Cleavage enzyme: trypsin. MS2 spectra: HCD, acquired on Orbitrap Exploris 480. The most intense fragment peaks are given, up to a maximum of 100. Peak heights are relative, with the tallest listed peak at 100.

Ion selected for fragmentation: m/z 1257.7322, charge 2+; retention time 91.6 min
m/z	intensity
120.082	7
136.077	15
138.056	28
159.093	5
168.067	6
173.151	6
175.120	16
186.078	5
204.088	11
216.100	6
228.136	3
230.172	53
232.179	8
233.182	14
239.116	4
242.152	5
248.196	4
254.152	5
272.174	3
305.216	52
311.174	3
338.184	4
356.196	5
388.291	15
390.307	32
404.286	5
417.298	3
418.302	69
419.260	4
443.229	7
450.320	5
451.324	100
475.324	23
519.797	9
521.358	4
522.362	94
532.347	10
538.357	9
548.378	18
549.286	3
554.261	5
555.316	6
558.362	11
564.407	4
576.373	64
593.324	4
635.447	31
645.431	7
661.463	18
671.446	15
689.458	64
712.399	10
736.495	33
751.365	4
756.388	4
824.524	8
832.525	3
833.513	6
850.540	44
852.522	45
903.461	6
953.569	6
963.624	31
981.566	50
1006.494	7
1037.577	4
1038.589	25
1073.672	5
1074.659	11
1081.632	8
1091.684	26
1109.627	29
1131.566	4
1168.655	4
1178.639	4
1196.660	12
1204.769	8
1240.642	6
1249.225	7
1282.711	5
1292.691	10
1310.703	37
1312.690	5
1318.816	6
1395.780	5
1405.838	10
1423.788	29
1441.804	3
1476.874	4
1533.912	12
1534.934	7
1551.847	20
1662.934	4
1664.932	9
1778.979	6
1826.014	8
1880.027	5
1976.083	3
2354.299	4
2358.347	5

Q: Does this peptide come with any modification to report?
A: Yes. Present: a TMTpro tag on the N-terminus and a TMTpro tag on K18.

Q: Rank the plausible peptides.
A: [TMTpro]-IGTIYEGASNIQLNTIAK[TMTpro]
ID confidence: 0.99

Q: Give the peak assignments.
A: 136.077 [imm Y], 216.100 [int(NT)], 228.136 [int(NI)], 242.152 [int(IQ)], 305.216 [intact tag], 356.196 [int(NIQ)], 390.307 [a1], 418.302 [b1], 443.229 [int(SNIQ)], 451.324 [y1], 475.324 [b2], 522.362 [y2], 548.378 [a3], 558.362 [b3-H2O], 576.373 [b3], 635.447 [y3], 661.463 [a4], 671.446 [b4-H2O], 689.458 [b4], 736.495 [y4], 824.524 [a5], 832.525 [y5-H2O], 833.513 [y5-NH3], 850.540 [y5], 852.522 [b5], 953.569 [a6], 963.624 [y6], 981.566 [b6], 1038.589 [b7], 1073.672 [y7-H2O], 1074.659 [y7-NH3], 1081.632 [a8], 1091.684 [y7], 1109.627 [b8], 1178.639 [b9-H2O], 1196.660 [b9], 1204.769 [y8], 1249.225 [prec-NH3++], 1282.711 [a10], 1292.691 [b10-H2O], 1310.703 [b10], 1318.816 [y9], 1405.838 [y10], 1423.788 [b11], 1476.874 [y11], 1533.912 [y12], 1551.847 [b12], 1664.932 [b13], 1778.979 [b14], 1826.014 [y14], 1880.027 [b15], 1976.083 [b16-NH3]